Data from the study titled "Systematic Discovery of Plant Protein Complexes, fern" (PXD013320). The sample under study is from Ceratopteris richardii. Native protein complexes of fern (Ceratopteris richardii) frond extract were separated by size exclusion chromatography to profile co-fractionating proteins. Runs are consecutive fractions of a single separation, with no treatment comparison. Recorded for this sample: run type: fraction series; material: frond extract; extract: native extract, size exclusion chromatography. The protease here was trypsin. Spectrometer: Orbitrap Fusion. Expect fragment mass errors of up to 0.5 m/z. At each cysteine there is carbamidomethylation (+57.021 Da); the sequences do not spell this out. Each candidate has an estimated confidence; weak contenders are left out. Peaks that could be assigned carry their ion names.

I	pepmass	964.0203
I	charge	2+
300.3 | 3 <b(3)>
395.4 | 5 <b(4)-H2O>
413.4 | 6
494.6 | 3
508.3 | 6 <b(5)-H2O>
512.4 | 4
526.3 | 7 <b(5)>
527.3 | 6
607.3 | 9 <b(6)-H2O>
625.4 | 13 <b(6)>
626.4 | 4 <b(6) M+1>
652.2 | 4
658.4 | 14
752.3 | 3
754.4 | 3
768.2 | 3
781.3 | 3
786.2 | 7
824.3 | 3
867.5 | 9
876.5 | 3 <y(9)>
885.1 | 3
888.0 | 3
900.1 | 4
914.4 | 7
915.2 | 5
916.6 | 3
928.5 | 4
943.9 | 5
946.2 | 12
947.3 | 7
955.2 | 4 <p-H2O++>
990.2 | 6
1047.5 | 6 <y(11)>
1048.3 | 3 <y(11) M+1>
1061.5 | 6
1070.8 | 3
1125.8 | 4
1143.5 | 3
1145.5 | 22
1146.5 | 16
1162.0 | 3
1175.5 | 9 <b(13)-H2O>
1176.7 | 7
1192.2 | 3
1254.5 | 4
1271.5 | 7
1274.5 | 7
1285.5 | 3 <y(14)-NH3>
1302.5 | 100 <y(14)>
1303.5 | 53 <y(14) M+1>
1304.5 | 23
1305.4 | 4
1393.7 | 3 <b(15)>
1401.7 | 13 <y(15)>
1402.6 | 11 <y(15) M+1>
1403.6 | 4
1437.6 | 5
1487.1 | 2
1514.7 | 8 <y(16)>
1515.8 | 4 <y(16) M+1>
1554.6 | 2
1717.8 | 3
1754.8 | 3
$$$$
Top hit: SVLIIVPASGNAAAENAAMK
How sure: fairly confident
Formula: C83H143N23O27S; Calculated mass: 1926.0244 Da; Matched intensity: 51%; Precursor neutral mass: 1926.026 Da; Residues the ladder does not order: S1-L3, P7-S9, G10-N11, A12-E15, N16-K20